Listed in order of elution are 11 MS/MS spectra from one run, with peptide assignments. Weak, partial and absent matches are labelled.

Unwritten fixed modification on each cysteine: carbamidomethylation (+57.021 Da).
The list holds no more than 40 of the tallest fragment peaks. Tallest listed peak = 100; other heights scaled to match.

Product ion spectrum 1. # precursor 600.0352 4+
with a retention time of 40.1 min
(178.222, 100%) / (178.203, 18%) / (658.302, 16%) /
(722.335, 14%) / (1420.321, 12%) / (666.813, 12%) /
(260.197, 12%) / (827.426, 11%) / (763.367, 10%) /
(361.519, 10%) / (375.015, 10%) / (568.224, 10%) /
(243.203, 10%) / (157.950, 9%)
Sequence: K[+114.0429]QFSSASSQQGQEEKEEDLK [low, 50%]; KQFSSASSQQGQEEK[+114.0429]EEDLK [very low, 10%]; another sequence or form [low, 40%]
Assignments (best match): 260.197 = y2; 658.302 = y11-NH3^2; 666.813 = y11^2; 722.335 = y12-NH3^2; 763.367 = b6

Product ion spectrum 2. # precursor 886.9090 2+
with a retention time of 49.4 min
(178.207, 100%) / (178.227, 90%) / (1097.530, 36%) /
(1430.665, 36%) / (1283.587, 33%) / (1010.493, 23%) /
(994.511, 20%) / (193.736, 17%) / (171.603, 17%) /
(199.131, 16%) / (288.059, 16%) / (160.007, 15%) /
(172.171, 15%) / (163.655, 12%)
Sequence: VNEFGESYEEK[+114.0429]ATR [high, 90%]
Modified residues: a diglycine remnant of ubiquitin on K11; Calculated mass: 1771.8013 Da; Mass error: +1.2 ppm; Share of listed intensity explained: 29%; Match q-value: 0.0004; Species: Homo sapiens
Assignments: 1010.493 = y7; 1097.530 = y8; 1283.587 = y10; 1430.665 = y11

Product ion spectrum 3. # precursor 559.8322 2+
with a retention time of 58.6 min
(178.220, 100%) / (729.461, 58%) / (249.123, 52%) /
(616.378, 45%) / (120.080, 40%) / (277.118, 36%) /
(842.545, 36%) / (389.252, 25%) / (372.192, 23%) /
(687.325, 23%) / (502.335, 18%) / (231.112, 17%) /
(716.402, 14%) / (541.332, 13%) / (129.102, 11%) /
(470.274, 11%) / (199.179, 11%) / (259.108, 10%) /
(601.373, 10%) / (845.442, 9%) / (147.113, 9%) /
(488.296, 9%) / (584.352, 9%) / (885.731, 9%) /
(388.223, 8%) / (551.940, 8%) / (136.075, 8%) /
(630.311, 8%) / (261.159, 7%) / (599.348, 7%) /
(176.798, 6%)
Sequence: EFILNLK[+114.0429]K [very high, 98%]
Modified residues: a diglycine remnant of ubiquitin on K7; Calculated mass: 1117.6495 Da; Mass error: +0.3 ppm; Share of listed intensity explained: 60%; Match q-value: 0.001; Species: Homo sapiens
Assignments: 120.080 = imm. F; 129.102 = y1-H2O; 147.113 = y1; 249.123 = a2; 259.108 = b2-H2O; 261.159 = FI internal; 277.118 = b2; 372.192 = b3-H2O; 389.252 = y2; 470.274 = NLK[+114.0429] internal; 502.335 = y3; 599.348 = y4-NH3; 616.378 = y4; 729.461 = y5; 842.545 = y6

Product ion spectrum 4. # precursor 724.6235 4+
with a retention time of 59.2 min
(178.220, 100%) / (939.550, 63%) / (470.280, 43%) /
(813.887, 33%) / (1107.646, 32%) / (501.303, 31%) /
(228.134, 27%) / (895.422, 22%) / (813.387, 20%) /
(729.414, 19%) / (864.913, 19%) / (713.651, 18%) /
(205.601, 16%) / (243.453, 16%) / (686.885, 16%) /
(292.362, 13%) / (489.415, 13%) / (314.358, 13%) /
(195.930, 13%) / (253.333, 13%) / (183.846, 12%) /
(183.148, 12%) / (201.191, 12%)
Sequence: VQYK[+114.0429]SNCKPSTFAYPAPLEVPKEK [low, 45%]; VQYKSNCK[+114.0429]PSTFAYPAPLEVPKEK [low, 40%]
Species: Homo sapiens
Assignments (best match): 228.134 = b2; 470.280 = y8^2; 501.303 = y4; 729.414 = y6; 813.387 = b13^2; 813.887 = b13^2+i; 939.550 = y8; 1107.646 = y10

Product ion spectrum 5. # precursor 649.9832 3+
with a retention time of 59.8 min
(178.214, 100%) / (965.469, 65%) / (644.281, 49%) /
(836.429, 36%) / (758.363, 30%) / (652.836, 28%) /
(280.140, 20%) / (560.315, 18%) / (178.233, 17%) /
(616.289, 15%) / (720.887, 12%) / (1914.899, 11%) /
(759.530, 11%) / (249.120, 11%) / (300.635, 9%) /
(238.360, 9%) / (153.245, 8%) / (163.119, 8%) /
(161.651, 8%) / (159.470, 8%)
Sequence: AAHSYNPK[+114.0429]EFEWNLK [high, 90%]
Modified residues: a diglycine remnant of ubiquitin on K8; Calculated mass: 1946.9275 Da; Mass error: +0.1 ppm; Share of listed intensity explained: 46%; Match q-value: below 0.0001; Species: Homo sapiens
Assignments: 280.140 = b3; 560.315 = y4; 644.281 = b6; 652.836 = y9^2; 836.429 = y6; 965.469 = y7

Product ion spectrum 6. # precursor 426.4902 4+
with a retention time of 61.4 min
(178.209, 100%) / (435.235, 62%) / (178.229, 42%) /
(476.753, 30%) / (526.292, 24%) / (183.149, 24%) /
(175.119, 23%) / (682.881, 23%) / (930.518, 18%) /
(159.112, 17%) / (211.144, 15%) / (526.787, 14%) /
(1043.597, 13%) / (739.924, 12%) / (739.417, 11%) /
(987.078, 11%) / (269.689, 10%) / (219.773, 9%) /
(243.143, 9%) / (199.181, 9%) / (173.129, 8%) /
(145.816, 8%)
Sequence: GAPLAK[+114.0429]VVFRDPYR [high, 90%]
Modified residues: a diglycine remnant of ubiquitin on K6; Calculated mass: 1701.9315 Da; Mass error: +0.1 ppm; Share of listed intensity explained: 38%; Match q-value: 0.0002; Species: Homo sapiens
Assignments: 175.119 = y1; 435.235 = y3; 476.753 = y7^2; 526.292 = y8^2; 682.881 = y10^2; 739.417 = y11^2; 739.924 = y11^2+i

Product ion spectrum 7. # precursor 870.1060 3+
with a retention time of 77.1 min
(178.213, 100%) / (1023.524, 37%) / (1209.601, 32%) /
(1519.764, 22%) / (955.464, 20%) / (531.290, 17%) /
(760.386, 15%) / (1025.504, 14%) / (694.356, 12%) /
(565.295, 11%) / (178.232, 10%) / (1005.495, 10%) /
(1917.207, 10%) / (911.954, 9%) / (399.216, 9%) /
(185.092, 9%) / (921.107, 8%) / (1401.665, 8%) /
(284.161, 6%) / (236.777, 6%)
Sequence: TTVEGLVSTNSPNVWSK[+114.0429]YGGLER [low, 60%]; another sequence or form [low, 40%]
Assignments: 185.092 = b2-H2O; 284.161 = b3-H2O; 531.290 = y5; 694.356 = y6; 760.386 = y12^2; 1023.524 = y8; 1209.601 = y9; 1519.764 = y12

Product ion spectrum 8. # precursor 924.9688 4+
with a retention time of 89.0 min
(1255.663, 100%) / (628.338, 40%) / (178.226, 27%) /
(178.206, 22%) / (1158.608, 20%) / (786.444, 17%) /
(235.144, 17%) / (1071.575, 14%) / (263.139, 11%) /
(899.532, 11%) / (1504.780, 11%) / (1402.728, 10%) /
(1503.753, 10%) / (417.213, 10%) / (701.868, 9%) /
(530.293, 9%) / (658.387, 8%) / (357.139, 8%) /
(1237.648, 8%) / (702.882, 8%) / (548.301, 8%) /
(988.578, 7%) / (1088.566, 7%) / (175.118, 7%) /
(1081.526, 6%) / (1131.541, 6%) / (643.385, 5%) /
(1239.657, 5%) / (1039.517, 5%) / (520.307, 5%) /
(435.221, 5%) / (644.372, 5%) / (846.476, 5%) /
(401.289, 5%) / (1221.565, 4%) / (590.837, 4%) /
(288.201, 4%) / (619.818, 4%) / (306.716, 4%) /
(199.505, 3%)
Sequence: VYATILNAGTNTDGFK[+114.0429]EQGVTFPSGDIQEQLIR [high, 90%]
Modified residues: a diglycine remnant of ubiquitin on K16; Calculated mass: 3695.8431 Da; Mass error: +0.8 ppm; Share of listed intensity explained: 71%; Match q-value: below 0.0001; Species: Homo sapiens
Assignments: 175.118 = y1; 235.144 = a2; 263.139 = b2; 288.201 = y2; 357.139 = PSGD internal; 401.289 = y3; 417.213 = b4-H2O; 435.221 = b4; 530.293 = b5-H2O; 548.301 = b5; 619.818 = y11-NH3^2; 628.338 = y11^2; 643.385 = b6-H2O; 658.387 = y5; 701.868 = y12^2; 786.444 = y6; 846.476 = b8; 899.532 = y7; 1071.575 = y9; 1158.608 = y10; 1237.648 = y11-H2O; 1255.663 = y11; 1402.728 = y12

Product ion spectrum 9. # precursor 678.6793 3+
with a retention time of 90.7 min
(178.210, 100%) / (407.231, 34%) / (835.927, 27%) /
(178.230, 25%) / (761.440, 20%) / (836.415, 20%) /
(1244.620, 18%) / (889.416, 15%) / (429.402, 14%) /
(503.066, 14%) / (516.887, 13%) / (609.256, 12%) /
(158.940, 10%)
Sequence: YSLPSK[+114.0429]FSDFLLDPYK [low, 60%]; another sequence or form [low, 40%]
Assignments: 407.231 = y3; 835.927 = y13^2; 1244.620 = y10

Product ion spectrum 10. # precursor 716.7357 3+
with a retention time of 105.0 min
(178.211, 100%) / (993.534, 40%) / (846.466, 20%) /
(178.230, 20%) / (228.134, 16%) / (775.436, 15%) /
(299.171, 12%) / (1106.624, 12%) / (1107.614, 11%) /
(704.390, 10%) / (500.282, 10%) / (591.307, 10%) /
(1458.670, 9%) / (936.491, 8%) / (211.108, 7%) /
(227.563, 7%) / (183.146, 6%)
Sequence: VQALTTDISLIFAALK[+114.0429]DSK [high, 90%]
Modified residues: a diglycine remnant of ubiquitin on K16; Calculated mass: 2147.1838 Da; Mass error: +0.7 ppm; Share of listed intensity explained: 45%; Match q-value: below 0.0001; Species: Homo sapiens
Assignments: 211.108 = b2-NH3; 228.134 = b2; 299.171 = b3; 591.307 = y4; 704.390 = y5; 775.436 = y6; 846.466 = y7; 993.534 = y8; 1106.624 = y9

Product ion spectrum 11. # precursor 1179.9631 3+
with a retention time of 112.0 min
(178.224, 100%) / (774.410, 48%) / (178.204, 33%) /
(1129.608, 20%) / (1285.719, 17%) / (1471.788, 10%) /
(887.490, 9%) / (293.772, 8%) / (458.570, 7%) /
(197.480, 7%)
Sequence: AK[+114.0429]GSALDPAAQAFLLEQQLWGVELLPSSLQSR [low, 60%]; another sequence or form [low, 40%]
Assignments: 774.410 = y7; 887.490 = y8; 1129.608 = y10; 1285.719 = y12; 1471.788 = y13

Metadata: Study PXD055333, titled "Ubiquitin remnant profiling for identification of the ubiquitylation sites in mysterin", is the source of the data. Origin (species): Homo sapiens. Sample details: strain: HEK293T; material: cells; genotype: mysterin RING finger mutant (H4014N) overexpression; extract: K-ε-GG ubiquitin remnant peptide enrichment. The proteins were cleaved with trypsin. Mass spectrometer Orbitrap Fusion Lumos, fragmentation HCD.